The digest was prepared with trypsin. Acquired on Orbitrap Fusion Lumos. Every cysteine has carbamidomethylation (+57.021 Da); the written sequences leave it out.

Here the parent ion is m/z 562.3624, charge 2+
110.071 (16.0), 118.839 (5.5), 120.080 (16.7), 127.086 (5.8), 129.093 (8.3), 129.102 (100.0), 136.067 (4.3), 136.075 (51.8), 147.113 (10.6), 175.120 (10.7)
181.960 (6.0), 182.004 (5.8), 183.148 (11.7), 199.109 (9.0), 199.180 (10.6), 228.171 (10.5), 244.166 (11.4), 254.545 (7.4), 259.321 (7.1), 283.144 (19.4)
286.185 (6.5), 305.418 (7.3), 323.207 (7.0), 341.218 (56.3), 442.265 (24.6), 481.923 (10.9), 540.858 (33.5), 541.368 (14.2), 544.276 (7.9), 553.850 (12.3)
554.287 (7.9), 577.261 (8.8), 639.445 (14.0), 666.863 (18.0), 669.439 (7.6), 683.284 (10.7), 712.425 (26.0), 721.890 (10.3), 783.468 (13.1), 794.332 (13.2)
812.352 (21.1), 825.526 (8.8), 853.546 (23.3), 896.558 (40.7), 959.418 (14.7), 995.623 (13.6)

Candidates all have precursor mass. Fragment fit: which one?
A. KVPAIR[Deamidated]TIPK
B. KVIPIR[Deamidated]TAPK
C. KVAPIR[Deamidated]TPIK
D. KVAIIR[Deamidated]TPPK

D

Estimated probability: 90%
Peak assignments:
mz,ion
147.113,y1
244.166,y2
341.218,y3
442.265,y4
825.526,y7
896.558,y8
995.623,y9
228.171,b2
129.102,y1-18
323.207,y3-18
553.850,prec-17^2